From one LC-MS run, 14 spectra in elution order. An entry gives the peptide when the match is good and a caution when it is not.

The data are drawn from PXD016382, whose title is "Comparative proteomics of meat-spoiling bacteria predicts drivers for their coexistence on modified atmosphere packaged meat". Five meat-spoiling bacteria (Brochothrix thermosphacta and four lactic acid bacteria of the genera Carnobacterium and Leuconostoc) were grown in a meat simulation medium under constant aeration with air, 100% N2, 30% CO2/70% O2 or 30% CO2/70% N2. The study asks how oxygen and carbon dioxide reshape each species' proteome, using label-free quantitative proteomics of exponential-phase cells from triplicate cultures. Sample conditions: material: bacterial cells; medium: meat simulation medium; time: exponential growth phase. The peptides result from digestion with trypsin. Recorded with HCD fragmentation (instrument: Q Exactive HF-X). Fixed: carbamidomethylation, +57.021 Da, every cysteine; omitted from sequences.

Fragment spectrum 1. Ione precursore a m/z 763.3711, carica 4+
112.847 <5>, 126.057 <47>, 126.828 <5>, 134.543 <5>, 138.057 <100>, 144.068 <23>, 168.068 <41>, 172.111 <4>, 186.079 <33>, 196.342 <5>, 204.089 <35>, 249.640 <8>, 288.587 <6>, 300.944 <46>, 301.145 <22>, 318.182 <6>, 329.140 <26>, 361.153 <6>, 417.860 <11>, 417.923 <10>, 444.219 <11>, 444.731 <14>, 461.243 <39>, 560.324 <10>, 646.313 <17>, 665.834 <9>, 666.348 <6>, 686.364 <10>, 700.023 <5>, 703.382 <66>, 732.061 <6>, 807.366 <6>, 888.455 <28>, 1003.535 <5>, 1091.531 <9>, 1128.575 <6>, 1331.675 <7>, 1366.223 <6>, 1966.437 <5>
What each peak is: no assignments
Plausible peptides: none found
Observed mass: 3049.455 Da

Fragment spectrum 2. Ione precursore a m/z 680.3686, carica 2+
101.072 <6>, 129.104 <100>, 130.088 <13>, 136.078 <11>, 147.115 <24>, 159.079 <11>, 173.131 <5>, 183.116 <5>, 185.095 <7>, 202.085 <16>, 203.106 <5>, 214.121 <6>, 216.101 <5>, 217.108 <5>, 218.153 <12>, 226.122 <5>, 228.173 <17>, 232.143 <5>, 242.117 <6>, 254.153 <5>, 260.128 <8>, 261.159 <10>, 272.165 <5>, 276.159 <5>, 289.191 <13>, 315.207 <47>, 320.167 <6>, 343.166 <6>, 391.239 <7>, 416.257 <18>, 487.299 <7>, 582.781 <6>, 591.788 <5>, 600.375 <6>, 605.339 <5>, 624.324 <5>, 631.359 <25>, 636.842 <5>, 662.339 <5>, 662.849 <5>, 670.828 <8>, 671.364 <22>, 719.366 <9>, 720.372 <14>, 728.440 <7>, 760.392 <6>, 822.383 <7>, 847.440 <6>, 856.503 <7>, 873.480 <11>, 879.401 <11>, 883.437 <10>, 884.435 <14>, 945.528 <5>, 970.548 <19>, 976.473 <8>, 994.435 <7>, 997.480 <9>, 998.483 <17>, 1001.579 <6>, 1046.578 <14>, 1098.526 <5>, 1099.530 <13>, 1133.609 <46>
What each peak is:
- y1 +K, 147.115
- y2 +N, 261.159
- y5 +EQL, 631.359
- y6 +E, 760.392
- y7 +L, 873.480
- y8 +K, 1001.579
- y1-H2O, 129.104
- y1-NH3, 130.088
- a2, 203.106
- parent-H2O²⁺, 671.364
- Imm-Q, 101.072
Plausible peptides:
#1 ETQKLEEQLNK [90%]
Cleavages seen: 6 of 10 | Observed mass: 1358.723 Da
Probable second peptide in the scan: VKYNQQLATPAK, 2+, precursor 680.89. Ions: y2 218.153, b2 228.173, y3 315.207, b3 391.239, y4 416.257, y7 728.440, y8 856.503, b8 945.528, y9 970.548, b9 1046.578, y10 1133.609

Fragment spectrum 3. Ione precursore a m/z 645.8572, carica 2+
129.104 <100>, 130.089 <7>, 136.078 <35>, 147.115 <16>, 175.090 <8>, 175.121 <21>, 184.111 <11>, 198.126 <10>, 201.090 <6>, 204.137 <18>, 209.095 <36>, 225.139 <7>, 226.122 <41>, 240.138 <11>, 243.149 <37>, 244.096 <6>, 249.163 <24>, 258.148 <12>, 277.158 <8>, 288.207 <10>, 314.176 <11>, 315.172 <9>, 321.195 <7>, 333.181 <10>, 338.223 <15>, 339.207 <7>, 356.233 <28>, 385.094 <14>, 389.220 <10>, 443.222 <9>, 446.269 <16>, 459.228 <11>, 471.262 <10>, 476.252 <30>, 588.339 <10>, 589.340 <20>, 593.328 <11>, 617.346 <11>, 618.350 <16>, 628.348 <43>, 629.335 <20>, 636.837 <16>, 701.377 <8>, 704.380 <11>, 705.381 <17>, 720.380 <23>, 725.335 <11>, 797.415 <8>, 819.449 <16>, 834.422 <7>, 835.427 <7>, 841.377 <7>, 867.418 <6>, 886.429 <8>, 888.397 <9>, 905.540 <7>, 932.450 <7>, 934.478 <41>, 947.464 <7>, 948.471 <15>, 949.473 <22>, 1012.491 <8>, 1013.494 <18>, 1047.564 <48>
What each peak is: no assignments
Plausible peptides: not identified
Observed mass: 1289.700 Da

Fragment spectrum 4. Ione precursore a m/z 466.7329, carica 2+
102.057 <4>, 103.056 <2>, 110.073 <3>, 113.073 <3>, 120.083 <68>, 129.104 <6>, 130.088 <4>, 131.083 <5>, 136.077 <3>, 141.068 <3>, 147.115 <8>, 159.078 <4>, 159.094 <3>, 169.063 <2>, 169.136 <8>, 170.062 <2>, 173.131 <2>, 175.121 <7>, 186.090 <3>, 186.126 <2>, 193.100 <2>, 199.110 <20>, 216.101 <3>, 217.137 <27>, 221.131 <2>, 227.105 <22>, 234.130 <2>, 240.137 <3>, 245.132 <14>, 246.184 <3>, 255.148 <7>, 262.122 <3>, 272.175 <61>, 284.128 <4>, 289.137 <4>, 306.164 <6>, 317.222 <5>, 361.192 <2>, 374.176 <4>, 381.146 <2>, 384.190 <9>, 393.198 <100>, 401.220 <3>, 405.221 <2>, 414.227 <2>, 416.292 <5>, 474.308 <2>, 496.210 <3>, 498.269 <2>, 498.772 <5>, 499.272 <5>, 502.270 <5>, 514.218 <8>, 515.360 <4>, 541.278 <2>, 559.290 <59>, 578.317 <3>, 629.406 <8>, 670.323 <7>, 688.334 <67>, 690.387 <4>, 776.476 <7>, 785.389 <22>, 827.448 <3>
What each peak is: no assignments
Plausible peptides: unassigned
Observed mass: 931.451 Da

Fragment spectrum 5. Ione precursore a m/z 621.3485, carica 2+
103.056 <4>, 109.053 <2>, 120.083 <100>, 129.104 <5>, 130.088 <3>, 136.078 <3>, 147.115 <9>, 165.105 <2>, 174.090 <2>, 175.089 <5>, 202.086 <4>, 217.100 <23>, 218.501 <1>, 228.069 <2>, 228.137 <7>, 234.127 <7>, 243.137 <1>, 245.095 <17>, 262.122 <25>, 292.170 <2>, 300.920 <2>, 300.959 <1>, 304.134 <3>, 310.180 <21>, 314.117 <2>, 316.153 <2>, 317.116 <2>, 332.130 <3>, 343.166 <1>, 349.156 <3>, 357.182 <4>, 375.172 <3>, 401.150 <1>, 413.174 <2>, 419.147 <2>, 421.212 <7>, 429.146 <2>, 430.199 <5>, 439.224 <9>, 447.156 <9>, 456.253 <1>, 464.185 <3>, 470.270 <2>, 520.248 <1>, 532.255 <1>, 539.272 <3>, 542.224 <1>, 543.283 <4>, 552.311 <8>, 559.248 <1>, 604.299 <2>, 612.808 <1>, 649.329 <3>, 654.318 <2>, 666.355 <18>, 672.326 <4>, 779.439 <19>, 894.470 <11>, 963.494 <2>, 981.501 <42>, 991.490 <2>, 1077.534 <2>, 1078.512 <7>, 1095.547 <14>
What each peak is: no assignments
Plausible peptides: no peptide assigned
Observed mass: 1240.682 Da

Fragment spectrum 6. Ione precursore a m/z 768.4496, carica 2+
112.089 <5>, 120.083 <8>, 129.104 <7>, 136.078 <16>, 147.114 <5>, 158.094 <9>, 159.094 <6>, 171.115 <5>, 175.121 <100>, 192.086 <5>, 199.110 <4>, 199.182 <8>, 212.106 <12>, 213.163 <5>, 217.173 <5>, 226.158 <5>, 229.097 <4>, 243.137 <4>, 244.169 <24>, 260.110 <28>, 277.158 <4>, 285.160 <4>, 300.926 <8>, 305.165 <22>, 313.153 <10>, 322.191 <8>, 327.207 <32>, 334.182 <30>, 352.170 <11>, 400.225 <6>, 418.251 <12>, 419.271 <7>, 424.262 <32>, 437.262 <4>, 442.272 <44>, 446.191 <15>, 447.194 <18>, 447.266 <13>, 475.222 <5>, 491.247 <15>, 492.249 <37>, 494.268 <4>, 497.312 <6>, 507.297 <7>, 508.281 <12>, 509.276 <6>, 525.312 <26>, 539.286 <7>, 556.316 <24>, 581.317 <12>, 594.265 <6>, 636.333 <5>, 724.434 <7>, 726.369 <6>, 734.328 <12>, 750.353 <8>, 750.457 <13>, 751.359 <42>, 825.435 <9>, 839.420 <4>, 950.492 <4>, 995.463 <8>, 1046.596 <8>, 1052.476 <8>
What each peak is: no assignments
Plausible peptides: no confident match
Observed mass: 1534.885 Da

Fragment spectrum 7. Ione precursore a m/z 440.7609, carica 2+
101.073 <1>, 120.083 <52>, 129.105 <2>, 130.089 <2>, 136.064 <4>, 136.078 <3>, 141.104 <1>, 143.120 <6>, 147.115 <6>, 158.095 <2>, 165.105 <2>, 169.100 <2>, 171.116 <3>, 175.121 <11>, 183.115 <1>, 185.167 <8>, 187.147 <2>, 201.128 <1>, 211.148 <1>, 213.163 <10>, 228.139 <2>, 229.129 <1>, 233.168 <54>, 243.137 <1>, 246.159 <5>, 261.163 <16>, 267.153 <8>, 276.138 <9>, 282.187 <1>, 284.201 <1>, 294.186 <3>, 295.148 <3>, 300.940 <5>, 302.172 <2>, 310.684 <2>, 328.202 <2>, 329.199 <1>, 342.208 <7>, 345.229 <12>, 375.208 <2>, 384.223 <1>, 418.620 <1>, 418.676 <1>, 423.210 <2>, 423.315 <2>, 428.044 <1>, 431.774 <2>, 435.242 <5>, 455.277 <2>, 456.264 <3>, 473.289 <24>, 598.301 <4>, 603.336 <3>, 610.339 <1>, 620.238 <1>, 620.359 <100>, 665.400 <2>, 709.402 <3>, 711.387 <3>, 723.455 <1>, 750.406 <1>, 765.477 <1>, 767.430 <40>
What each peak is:
- y1 +R, 175.121
- y2 +A, 246.159
- y3 +V, 345.229
- y4 +Q, 473.289
- y5 +F, 620.359
- y5²⁺, 310.684
- y6 +F, 767.430
- b2 +IF, 261.163
- y1-NH3, 158.095
- y2-NH3, 229.129
- y3-NH3, 328.202
- y4-H2O, 455.277
- y4-NH3, 456.264
- y5-NH3, 603.336
- y5-NH3²⁺, 302.172
- y6-NH3, 750.406
- a2, 233.168
- VA-CO internal, 143.120
- VA internal, 171.116
- QV internal, 228.139
- FF-CO internal, 267.153
- FQ internal, 276.138
- FF internal, 295.148
- FQV internal, 375.208
- FFQ internal, 423.210
- Imm-Q, 101.073
- Imm-F, 120.083
Plausible peptides:
#1 IFFQVAR [98%]
Cleavages seen: 6 of 6 | Observed mass: 879.507 Da

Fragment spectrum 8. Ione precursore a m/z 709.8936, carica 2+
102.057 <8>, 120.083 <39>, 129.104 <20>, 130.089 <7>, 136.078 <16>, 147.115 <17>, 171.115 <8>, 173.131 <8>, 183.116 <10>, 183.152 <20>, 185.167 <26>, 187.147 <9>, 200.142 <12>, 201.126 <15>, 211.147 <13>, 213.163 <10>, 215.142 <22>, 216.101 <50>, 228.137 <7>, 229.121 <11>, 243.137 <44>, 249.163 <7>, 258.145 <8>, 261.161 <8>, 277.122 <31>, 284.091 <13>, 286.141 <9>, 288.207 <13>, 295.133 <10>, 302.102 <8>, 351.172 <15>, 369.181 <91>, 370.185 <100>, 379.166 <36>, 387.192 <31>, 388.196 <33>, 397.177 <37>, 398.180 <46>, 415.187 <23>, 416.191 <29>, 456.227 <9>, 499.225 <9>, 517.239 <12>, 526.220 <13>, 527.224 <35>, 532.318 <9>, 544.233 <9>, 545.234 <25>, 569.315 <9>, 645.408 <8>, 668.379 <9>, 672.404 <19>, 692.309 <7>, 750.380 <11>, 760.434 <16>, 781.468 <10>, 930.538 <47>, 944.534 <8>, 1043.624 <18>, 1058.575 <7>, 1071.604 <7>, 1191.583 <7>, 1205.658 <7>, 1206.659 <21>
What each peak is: no assignments
Plausible peptides: not identified
Observed mass: 1417.773 Da

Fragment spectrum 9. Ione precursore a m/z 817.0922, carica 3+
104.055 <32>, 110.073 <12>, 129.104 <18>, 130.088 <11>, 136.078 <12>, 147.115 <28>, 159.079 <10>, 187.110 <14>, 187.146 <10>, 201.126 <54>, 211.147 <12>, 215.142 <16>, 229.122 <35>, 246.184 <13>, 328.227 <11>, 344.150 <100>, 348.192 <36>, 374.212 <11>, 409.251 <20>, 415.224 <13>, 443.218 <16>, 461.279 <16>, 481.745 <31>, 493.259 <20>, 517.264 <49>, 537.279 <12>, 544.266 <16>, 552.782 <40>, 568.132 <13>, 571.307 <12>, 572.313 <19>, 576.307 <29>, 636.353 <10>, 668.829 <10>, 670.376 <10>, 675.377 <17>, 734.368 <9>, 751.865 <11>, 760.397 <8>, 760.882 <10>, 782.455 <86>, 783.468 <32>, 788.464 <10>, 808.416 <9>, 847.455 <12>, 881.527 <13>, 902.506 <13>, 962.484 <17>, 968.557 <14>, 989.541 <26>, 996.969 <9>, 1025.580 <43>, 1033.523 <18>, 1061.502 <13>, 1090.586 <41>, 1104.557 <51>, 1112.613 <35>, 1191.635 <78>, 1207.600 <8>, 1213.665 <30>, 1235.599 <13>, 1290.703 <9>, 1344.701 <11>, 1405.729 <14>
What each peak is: no assignments
Plausible peptides: none found
Observed mass: 2448.255 Da

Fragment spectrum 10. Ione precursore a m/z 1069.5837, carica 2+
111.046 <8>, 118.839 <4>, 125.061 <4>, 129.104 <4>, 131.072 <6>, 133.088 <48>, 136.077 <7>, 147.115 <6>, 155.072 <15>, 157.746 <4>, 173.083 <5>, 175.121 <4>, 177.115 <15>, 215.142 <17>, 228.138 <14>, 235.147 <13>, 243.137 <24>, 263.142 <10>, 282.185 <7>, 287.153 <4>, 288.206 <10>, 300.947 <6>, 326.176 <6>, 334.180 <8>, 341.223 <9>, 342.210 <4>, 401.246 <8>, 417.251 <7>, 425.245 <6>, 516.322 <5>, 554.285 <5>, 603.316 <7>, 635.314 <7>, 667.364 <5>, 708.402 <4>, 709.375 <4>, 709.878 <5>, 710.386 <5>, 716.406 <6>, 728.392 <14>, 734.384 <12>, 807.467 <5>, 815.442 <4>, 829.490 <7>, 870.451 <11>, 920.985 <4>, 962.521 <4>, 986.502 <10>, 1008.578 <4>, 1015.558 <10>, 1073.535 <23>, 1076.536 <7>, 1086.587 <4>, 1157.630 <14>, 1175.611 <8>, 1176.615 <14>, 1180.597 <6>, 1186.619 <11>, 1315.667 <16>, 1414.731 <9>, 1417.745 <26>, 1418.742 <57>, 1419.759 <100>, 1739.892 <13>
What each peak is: no assignments
Plausible peptides: no peptide assigned
Observed mass: 2137.153 Da

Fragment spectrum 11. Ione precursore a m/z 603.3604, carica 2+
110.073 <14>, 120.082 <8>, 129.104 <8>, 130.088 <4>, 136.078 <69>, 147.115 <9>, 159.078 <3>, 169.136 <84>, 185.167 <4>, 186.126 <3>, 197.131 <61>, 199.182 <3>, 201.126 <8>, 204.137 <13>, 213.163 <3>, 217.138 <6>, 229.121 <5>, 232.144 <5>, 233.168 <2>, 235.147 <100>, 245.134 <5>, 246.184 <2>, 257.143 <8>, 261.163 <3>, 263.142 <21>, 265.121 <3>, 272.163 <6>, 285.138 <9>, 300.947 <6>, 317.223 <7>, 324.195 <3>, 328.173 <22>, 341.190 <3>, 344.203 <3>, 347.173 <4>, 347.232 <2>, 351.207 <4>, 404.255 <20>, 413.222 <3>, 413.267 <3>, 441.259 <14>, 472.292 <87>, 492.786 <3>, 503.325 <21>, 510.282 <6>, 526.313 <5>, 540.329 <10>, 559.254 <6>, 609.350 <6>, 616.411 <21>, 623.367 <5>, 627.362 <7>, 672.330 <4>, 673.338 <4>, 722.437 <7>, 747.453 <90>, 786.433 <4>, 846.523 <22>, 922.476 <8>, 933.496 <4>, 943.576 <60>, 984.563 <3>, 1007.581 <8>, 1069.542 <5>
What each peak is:
- y1 +K, 147.115
- y2 +G, 204.137
- y3 +I, 317.223
- y4 +S, 404.255
- y5 +V, 503.325
- y6 +I, 616.411
- y7 +M, 747.453
- y8 +V, 846.523
- y9 +P, 943.576
- y9²⁺, 472.292
- b2 +YV, 263.142
- y1-H2O, 129.104
- y1-NH3, 130.088
- y2-H2O, 186.126
- b2-H2O, 245.134
- b4-H2O, 441.259
- b9-H2O, 984.563
- a2, 235.147
- VP-CO internal, 169.136
- IV-CO internal, 185.167
- VP internal, 197.131
- SI internal, 201.126
- IV internal, 213.163
- PVM internal, 328.173
- VMI internal, 344.203
- PVMIV internal, 540.329
- PVMIVS internal, 627.362
- Imm-Y, 136.078
Plausible peptides:
#1 YVPVMIVSIGK [99%]
Cleavages seen: 9 of 10 | Observed mass: 1204.706 Da

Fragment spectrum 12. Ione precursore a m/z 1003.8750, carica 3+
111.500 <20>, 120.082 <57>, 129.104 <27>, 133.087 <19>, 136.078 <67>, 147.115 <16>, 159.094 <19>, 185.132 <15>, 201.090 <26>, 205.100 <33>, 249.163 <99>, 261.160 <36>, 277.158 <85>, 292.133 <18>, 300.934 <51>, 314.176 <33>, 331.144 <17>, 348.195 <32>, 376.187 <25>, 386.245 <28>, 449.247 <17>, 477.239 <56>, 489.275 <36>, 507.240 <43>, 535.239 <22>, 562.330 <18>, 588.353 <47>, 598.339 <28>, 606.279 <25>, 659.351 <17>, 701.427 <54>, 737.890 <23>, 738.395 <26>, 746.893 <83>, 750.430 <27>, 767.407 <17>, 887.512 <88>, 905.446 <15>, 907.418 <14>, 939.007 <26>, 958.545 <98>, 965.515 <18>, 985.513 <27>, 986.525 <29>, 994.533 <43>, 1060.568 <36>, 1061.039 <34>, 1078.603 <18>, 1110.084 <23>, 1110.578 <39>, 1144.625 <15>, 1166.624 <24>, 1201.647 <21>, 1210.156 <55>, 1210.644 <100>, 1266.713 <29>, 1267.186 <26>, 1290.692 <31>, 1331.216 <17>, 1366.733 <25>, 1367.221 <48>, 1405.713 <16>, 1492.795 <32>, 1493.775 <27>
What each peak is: no assignments
Plausible peptides: not identified
Observed mass: 3008.603 Da

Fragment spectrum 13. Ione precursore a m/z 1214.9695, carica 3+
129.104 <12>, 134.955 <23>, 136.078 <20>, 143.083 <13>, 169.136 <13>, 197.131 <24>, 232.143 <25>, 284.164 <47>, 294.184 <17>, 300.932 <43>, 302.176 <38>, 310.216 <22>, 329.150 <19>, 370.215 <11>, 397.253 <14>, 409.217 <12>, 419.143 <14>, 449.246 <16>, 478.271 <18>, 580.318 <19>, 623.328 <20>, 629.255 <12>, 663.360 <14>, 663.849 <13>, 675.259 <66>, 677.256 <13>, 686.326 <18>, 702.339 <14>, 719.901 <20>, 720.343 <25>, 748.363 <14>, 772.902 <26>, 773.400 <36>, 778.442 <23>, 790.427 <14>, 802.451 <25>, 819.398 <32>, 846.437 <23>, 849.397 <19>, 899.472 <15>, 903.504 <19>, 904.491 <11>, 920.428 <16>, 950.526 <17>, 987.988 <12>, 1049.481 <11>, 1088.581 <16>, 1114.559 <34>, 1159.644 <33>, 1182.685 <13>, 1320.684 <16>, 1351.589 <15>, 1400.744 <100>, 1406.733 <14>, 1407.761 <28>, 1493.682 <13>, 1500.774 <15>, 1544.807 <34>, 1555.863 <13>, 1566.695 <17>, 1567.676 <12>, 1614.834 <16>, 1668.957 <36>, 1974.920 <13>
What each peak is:
- y2 +FK, 294.184
- y3 +D, 409.217
- y5 +NY, 686.326
- y6 +Y, 849.397
- y7 +A, 920.428
- y8 +E, 1049.481
- y11 +GNM, 1351.589
- y13 +TN, 1566.695
- y17, 1974.920
- y17²⁺, 987.988
- b6, 790.427
- b7 +I, 903.504
- b9 +AN, 1088.581
- b10 +A, 1159.644
- b10²⁺, 580.318
- b14, 1555.863
- b14²⁺, 778.442
- b15 +I, 1668.957
- y1-H2O, 129.104
- b6-NH3, 773.400
- b12-H2O²⁺, 663.360
- b12-NH3²⁺, 663.849
- b13-H2O²⁺, 719.901
- Imm-Y, 136.078
Plausible peptides:
#1 IDREYLIANAPSIVIPVIVTNGNMEAYNYDFK [90%]
Cleavages seen: 14 of 31 | Observed mass: 3641.887 Da

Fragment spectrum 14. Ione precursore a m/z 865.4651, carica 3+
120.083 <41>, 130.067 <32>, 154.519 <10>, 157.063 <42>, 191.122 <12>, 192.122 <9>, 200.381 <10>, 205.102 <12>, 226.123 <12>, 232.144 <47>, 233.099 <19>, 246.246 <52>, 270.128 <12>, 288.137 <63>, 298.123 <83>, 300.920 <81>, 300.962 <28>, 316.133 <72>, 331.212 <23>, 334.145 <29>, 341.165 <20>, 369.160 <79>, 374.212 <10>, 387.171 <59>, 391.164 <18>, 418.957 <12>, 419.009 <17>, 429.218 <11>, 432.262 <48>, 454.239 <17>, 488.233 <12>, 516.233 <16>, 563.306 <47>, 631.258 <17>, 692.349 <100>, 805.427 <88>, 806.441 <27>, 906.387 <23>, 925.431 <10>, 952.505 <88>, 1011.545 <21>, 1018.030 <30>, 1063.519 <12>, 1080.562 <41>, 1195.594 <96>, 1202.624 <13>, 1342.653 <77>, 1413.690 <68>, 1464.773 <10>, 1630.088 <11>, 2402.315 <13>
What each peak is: no assignments
Plausible peptides: not identified
Observed mass: 2593.373 Da